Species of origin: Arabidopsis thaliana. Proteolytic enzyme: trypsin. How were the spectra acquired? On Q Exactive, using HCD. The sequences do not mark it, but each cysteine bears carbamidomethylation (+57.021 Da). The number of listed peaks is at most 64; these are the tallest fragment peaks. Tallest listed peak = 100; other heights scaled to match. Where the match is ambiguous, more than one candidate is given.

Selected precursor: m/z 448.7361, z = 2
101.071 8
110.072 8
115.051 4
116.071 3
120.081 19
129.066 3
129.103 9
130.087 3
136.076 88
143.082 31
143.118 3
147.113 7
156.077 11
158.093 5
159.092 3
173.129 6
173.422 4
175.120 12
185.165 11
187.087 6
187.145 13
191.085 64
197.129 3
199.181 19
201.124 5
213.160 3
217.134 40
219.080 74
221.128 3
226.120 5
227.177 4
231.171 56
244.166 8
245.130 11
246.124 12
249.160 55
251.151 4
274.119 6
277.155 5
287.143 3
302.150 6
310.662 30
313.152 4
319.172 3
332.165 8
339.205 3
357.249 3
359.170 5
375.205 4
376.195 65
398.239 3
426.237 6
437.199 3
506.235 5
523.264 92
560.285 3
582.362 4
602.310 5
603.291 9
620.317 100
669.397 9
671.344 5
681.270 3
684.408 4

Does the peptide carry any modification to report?
Modifications to report: none.

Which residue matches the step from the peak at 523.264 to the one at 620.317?
The two peaks differ by 97.053; this matches proline (P), residue mass 97.053.

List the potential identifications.
YLPFGSGR
How sure: very likely

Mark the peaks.
620.32 y6 | 523.26 y5 | 136.08 Imm-Y | 376.20 y4 | 249.16 a2 | 217.13 PF-CO internal | 310.66 y6²⁺ | 120.08 Imm-F | 175.12 y1 | 245.13 PF internal | 603.29 y6-NH3 | 302.15 y3-NH3 | 158.09 y1-NH3 | 506.24 y5-NH3 | 277.16 b2 | 359.17 y4-NH3 | 602.31 y6-H2O | 560.29 b5-H2O | 319.17 y3

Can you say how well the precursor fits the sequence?
By calculation the m/z is 448.7349, which means an error of +2.7 ppm.

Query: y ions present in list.
y1, y3, y4, y5 and y6.